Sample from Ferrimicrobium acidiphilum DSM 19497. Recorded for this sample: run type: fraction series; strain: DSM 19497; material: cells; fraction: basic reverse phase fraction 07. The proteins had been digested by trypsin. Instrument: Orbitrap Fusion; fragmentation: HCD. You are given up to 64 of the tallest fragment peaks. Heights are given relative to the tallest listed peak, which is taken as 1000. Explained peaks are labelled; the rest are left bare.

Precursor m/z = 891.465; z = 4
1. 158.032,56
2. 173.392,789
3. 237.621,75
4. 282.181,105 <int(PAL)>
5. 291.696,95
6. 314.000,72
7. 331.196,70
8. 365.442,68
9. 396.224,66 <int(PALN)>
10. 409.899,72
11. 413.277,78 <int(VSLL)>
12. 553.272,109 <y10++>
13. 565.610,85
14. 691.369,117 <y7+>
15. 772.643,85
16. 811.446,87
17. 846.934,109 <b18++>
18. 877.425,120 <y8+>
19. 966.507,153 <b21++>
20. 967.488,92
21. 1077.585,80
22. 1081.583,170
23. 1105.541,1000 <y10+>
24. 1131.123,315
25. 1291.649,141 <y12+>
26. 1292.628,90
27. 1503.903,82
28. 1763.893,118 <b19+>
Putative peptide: AVSLLNAAAGN[Deamidated]GIAHTMVAPALNLSVPMWGLSGTEK
Probability correct: 45%
Runners-up: AVSLLN[Deamidated]AAAGNGIAHTMVAPALNLSVPMWGLSGTEK [10%]
Observed mass: 3561.831 Da